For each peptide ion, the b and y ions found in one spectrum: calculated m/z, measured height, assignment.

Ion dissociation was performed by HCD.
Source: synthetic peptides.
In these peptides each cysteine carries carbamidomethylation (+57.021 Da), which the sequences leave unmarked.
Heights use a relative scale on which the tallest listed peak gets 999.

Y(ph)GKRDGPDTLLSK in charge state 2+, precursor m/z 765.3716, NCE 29
- 147.113 (200) <y1>
- 234.145 (889) <y2>
- 347.229 (460) <y3>
- 535.719 (120) <b9++>
- 561.361 (909) <y5>
- 592.261 (899) <b10++>
- 648.803 (999) <b11++>
- 692.319 (669) <b12++>
- 700.281 (919) <b5>
- 830.462 (749) <y8>
- 969.383 (959) <b8>
- 1183.514 (519) <b10>
- 1296.598 (769) <b11>

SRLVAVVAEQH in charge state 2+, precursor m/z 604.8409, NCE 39
- 156.077 (999) <y1>
- 244.140 (60) <b2>
- 284.135 (40) <y2>
- 313.703 (10) <b6++>
- 357.224 (20) <b3>
- 363.237 (20) <b7++>
- 413.178 (20) <y3>
- 456.293 (30) <b4>
- 484.215 (40) <y4>
- 527.330 (110) <b5>
- 583.283 (10) <y5>
- 626.398 (280) <b6>
- 725.467 (190) <b7>
- 796.504 (150) <b8>
- 925.547 (260) <b9>
- 1053.605 (90) <b10>

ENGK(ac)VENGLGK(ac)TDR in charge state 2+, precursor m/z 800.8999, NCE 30
- 175.119 (160) <y1>
- 290.146 (40) <y2>
- 391.194 (120) <y3>
- 471.220 (150) <b4>
- 561.299 (40) <y4>
- 570.288 (40) <b5>
- 618.321 (330) <y5>
- 731.405 (110) <y6>
- 788.426 (280) <y7>
- 902.469 (509) <y8>
- 1031.512 (999) <y9>
- 1130.580 (739) <y10>
- 1357.707 (90) <y12>

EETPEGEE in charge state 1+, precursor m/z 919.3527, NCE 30
- 148.060 (40) <y1>
- 259.092 (80) <b2>
- 334.124 (40) <y3>
- 360.140 (60) <b3>
- 560.220 (999) <y5>
- 643.257 (80) <b6>
- 661.268 (170) <y6>
- 772.300 (30) <b7>

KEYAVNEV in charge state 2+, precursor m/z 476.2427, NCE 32
- 118.086 (819) <y1>
- 258.145 (260) <b2>
- 361.172 (100) <y3>
- 421.208 (280) <b3>
- 492.245 (969) <b4>
- 591.314 (999) <b5>
- 705.357 (410) <b6>
- 834.399 (470) <b7>

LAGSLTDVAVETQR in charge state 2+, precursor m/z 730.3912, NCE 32
- 175.119 (200) <y1>
- 185.128 (440) <b2>
- 242.150 (180) <b3>
- 303.178 (60) <y2>
- 329.182 (270) <b4>
- 404.225 (270) <y3>
- 442.266 (50) <b5>
- 533.268 (370) <y4>
- 543.314 (20) <b6>
- 632.336 (400) <y5>
- 658.341 (50) <b7>
- 703.373 (899) <y6>
- 757.409 (20) <b8>
- 802.442 (490) <y7>
- 828.446 (10) <b9>
- 917.469 (619) <y8>
- 1018.516 (999) <y9>
- 1131.600 (270) <y10>
- 1218.632 (90) <y11>
- 1275.654 (320) <y12>
- 1346.691 (50) <y13>

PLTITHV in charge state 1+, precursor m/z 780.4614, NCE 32
- 211.144 (240) <b2>
- 255.145 (999) <y2>
- 312.192 (619) <b3>
- 356.193 (849) <y3>
- 425.276 (180) <b4>
- 469.277 (190) <y4>
- 526.324 (230) <b5>
- 570.325 (230) <y5>
- 663.382 (350) <b6>
- 683.409 (60) <y6>